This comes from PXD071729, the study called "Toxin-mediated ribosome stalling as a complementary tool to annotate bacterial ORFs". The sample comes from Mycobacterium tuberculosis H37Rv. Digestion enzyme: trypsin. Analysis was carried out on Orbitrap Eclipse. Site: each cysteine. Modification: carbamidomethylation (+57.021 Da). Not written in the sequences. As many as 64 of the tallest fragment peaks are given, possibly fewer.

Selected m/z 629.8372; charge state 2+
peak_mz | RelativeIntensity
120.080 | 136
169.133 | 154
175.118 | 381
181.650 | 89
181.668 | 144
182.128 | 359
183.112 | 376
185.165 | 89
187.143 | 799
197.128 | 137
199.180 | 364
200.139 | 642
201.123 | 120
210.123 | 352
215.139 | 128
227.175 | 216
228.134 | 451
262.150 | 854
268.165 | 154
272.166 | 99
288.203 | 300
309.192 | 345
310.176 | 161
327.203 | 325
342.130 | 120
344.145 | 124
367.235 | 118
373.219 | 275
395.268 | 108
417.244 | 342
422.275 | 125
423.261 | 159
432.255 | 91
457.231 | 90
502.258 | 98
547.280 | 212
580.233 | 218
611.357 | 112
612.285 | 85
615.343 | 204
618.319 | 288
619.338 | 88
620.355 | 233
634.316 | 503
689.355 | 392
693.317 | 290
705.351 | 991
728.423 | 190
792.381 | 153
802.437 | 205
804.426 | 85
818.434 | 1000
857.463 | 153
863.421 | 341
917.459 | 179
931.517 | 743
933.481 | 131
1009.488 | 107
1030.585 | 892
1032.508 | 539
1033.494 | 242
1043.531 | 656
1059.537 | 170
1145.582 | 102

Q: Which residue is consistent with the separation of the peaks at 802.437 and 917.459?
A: The spacing comes out at 115.022. That corresponds to aspartate (D), residue mass 115.027.

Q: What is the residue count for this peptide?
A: Residues: 12.

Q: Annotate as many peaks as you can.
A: y1 (175.118) | a2 (199.180) | b2 (227.175) | y2 (288.203) | y4 (432.255) | b4 (457.231) | y6 (618.319) | y7 (689.355) | y8 (802.437) | y9 (917.459) | y10 (1032.508) | y11 (1145.582)

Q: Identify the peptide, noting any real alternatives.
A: LLDDLAGESGLR 0.99
Probable co-eluting peptide: QVVILASGLDSR/2 at m/z 629.36, with b2 (228.134) | y2 (262.150) | b3 (327.203) | y5 (547.280) | y6 (634.316) | y7 (705.351) | y8 (818.434) | y9 (931.517) | y10 (1030.585)